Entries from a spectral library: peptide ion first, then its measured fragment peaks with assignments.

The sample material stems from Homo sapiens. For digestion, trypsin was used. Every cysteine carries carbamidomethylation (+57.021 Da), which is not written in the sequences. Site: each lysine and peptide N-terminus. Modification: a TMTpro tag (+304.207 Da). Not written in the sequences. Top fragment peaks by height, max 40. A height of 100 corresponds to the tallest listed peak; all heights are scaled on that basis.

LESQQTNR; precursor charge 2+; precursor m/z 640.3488
[
146.838 : 11
146.840 : 41
146.843 : 11
158.092 : 10 (y1-NH3)
175.118 : 26 (y1)
212.102 : 7
216.097 : 9
230.169 : 9
272.134 : 7 (y2-NH3)
305.214 : 8 (cleaved tag)
309.118 : 11
318.210 : 6
321.208 : 16
352.409 : 5
390.302 : 7 (a1)
418.297 : 12 (b1)
518.268 : 6 (y4)
547.338 : 15 (b2)
631.842 : 6
634.372 : 7 (b3)
733.357 : 24 (y6)
762.430 : 7 (b4)
862.399 : 8 (y7)
950.458 : 8
1080.548 : 8
1089.512 : 6
1090.528 : 8
1102.530 : 12
1104.541 : 14
1105.543 : 16
1106.546 : 17
1107.546 : 29
1119.554 : 17
1120.556 : 33
1121.562 : 41
1122.564 : 69
1123.567 : 73
1124.570 : 100
1153.567 : 8
1185.349 : 6
]
Conf.: near certain